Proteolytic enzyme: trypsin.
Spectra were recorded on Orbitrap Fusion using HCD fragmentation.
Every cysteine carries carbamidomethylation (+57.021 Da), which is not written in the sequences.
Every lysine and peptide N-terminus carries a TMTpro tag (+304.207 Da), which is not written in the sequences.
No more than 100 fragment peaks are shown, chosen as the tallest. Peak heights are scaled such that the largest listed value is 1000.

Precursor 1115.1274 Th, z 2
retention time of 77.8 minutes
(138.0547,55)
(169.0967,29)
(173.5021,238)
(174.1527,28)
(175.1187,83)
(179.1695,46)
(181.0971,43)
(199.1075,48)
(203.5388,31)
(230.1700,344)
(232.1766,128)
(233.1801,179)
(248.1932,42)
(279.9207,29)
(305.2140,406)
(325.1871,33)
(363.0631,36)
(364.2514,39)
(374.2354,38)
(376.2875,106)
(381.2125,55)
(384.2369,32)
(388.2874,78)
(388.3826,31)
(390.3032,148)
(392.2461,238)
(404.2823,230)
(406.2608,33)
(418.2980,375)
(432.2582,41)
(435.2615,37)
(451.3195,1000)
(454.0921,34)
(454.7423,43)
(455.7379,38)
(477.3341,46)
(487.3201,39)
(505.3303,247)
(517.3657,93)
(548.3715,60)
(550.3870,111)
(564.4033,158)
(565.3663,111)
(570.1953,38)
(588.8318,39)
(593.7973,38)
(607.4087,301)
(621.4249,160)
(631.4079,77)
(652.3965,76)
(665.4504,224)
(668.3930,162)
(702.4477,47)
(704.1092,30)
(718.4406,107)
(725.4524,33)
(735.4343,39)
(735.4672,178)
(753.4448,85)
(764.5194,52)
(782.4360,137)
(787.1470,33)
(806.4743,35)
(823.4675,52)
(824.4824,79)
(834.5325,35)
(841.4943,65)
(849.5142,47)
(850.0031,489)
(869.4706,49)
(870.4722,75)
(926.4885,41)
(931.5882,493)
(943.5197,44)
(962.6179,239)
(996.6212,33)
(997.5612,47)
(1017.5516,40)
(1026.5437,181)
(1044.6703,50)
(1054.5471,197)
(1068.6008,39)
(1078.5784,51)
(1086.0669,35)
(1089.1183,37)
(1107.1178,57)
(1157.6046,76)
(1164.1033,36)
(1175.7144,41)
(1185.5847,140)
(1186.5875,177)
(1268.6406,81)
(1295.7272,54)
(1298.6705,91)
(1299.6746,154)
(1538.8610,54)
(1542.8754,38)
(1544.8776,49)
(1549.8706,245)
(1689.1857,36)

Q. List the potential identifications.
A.
* SLYNSGQMLPVQGVK (prob. 99%)

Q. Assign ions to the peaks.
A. 451.3195 y1, 550.3870 y2, 607.4087 y3, 735.4672 y4, 834.5325 y5, 931.5882 y6, 1044.6703 y7, 1175.7144 y8, 392.2461 b1, 505.3303 b2, 668.3930 b3, 782.4360 b4, 869.4706 b5, 926.4885 b6, 1054.5471 b7, 1185.5847 b8, 1298.6705 b9, 718.4406 y4-NH3, 487.3201 b2-H2O, 364.2514 a1, 477.3341 a2, 325.1871 internal PVQ, 305.2140 cleaved tag, 1186.5875 b8 iso1

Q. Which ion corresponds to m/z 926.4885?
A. What appears at m/z 926.4885 is b6, namely the first 6 residues (SLYNSG), charge 1+.

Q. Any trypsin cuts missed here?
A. None were missed.

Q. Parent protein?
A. NBAS subunit of NRZ tethering complex (Nbas, F1M0U5), residues 2248 to 2262 (other genes whose proteins hold it: 1).

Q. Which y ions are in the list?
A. y1, y2, y3, y4, y5, y6, y7 and y8.